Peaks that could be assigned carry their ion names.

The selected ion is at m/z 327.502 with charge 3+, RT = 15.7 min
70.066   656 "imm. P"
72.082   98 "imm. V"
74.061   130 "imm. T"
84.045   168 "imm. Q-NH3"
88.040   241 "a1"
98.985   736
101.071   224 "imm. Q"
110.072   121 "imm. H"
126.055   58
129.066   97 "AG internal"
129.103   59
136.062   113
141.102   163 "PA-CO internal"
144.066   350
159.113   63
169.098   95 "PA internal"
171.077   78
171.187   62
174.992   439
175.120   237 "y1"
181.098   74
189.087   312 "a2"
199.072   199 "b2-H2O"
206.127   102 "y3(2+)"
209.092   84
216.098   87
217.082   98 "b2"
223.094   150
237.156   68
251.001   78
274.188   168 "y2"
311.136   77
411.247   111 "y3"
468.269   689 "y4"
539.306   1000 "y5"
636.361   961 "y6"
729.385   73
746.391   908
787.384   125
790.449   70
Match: DTQPAGHVR
Confidence: confident, 99%
Molecular formula: C40H65N15O14; Bonds covered: 7 of 8; Taxon: Homo sapiens; Observed mass: 979.484 Da; Residues whose order the peaks leave open: D1-T2

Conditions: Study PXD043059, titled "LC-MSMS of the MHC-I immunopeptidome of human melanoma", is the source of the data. The specimen is from Homo sapiens. The peptides were measured without protease digestion. The experiment used orbitrap as its mass spectrometer.